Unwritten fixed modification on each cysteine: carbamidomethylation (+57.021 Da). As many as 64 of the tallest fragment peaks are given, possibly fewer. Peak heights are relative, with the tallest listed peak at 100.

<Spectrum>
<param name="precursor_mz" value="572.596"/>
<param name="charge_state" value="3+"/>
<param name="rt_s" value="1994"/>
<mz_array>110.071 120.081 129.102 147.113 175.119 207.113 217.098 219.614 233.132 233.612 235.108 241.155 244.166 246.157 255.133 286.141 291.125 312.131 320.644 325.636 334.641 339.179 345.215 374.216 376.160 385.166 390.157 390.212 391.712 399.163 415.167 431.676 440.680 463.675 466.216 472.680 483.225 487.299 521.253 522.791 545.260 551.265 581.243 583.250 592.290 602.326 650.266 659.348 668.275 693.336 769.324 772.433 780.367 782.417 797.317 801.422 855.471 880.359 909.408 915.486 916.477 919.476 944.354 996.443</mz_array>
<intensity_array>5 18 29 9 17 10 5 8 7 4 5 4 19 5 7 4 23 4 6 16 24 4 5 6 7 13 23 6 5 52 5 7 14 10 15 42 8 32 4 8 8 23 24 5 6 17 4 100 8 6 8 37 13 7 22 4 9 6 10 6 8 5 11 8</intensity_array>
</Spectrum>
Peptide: DRGHDSEM[Oxidation]IGDLQAR, 0.99
Modifications: oxidation on M8; Molecular formula: C67H110N24O27S; Theoretical neutral mass: 1714.7693 Da; Protein's organism: Homo sapiens; Measured neutral mass: 1714.766 Da
Labelled peaks: 659.348 = y6, 399.163 = b7²⁺, 472.680 = b8²⁺, 772.433 = y7, 487.299 = y4, 334.641 = b6²⁺, 581.243 = b5, 551.265 = prec-CH4SO³⁺, 291.125 = b5²⁺, 390.157 = b7-H2O²⁺, 797.317 = b7, 175.119 = y1, 602.326 = y5, 325.636 = b6-H2O²⁺, 466.216 = b4, 944.354 = b8, 463.675 = b8-H2O²⁺, 855.471 = y8-CH4SO, 668.275 = b6, 769.324 = a7, 374.216 = y3, 880.359 = b8-CH4SO, 919.476 = y8, 246.157 = y2, 110.071 = immonium H, 233.612 = b4²⁺, 650.266 = b6-H2O, 312.131 = b3-NH3, 286.141 = int(IGD)

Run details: The origin of the sample is Homo sapiens. Sample details: clinical group: histologically normal; time: adult; material: natural killer cells; extract: SDS-PAGE gel protein fractionation; method: gel fractionation, LTQ Orbitrap Elite; fraction: 06. Digestion of the proteins employed trypsin. Fragmentation by HCD.